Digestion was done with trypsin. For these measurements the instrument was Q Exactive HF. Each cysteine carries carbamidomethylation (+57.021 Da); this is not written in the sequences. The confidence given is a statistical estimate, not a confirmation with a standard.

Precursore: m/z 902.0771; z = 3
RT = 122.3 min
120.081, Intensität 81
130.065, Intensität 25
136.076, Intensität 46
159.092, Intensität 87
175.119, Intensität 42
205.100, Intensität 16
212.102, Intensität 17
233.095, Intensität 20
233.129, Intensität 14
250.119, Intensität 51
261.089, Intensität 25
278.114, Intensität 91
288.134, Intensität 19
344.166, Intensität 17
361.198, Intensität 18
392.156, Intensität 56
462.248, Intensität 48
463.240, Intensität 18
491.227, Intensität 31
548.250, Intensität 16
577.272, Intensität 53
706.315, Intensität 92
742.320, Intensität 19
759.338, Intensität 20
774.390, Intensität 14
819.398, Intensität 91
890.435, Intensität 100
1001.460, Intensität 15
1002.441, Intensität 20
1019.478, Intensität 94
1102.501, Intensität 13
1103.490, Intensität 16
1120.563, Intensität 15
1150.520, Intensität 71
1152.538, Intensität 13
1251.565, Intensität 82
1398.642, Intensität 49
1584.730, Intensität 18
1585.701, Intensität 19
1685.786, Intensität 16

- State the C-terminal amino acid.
  That is arginine (R).

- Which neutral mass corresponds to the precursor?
  The calculation (m/z − 1.00728) × 3 returns 2703.209 Da.

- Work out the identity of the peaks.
  120.081 = imm(F), 136.076 = imm(Y), 159.092 = imm(W), 175.119 = y1, 205.100 = int. TM-CO, 212.102 = int. PN, 233.095 = int. TM, 250.119 = a2, 261.089 = b2-NH3, 278.114 = b2, 288.134 = int. TW, 344.166 = y2-NH3, 361.198 = y2, 392.156 = b3, 462.248 = y3, 491.227 = b4, 548.250 = b5, 577.272 = y4, 706.315 = y5, 742.320 = b7-NH3, 759.338 = b7, 819.398 = y6, 890.435 = y7, 1001.460 = b9-H2O, 1002.441 = b9-NH3, 1102.501 = b10-H2O, 1103.490 = b10-NH3, 1150.520 = y9, 1251.565 = y10, 1398.642 = y11, 1584.730 = y12, 1685.786 = y13

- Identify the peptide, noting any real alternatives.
  NYNVGPNPYTWFTMEALEDTWR
Certainty: 99%

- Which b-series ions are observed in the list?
  b2, b3, b4, b5 and b7.